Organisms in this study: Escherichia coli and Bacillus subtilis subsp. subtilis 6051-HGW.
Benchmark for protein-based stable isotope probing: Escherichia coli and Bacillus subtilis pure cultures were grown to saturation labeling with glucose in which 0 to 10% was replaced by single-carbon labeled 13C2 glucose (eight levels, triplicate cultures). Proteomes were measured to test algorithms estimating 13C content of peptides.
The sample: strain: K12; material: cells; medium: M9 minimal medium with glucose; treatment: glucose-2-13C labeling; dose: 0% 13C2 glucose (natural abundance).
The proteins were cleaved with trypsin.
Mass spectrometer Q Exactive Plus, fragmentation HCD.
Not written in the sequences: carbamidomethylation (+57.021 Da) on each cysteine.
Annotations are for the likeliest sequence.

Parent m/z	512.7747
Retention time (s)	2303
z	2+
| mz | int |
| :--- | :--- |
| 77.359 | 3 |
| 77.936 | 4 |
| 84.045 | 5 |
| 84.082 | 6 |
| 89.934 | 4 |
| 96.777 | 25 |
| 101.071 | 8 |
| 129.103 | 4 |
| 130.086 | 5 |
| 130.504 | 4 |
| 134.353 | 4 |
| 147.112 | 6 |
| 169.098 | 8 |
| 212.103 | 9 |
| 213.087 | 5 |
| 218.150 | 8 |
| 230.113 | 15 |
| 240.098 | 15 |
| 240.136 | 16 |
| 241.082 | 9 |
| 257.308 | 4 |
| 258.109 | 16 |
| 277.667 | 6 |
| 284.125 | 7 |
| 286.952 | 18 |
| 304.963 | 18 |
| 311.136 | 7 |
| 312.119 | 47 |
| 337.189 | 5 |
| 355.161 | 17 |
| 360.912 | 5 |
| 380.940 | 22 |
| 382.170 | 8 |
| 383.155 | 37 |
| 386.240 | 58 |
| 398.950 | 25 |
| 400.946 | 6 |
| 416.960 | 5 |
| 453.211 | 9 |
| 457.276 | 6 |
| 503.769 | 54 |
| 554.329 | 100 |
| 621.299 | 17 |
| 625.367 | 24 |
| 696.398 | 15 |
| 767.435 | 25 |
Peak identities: 554.329 [y6], 386.240 [y4], 503.769 [prec-H2O^2+], 312.119 [b3-NH3], 383.155 [b4-NH3], 767.435 [y9], 625.367 [y7], 621.299 [b7-H2O], 258.109 [b2], 240.136 [int(AAP)], 230.113 [a2], 696.398 [y8], 240.098 [b2-H2O], 241.082 [b2-NH3], 453.211 [b5-H2O], 382.170 [b4-H2O], 218.150 [y2], 101.071 [a1], 169.098 [int(AP)], 311.136 [b3-H2O], 147.112 [y1], 457.276 [y5], 84.082 [imm. K-NH3], 277.667 [y6^2+], 130.086 [y1-NH3], 84.045 [imm. E-H2O], 337.189 [int(APAP)], 129.103 [y1-H2O]
Best hit: QEAAAPAPAAK 99%
Elemental formula: C44H73N13O15
Precursor mass error: -0.1 ppm
Intensity explained: 75%
Bonds covered: 8 of 10
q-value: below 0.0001
Measured neutral mass: 1023.535 Da
Stretches of unproven order: Q1-E2, P8-A9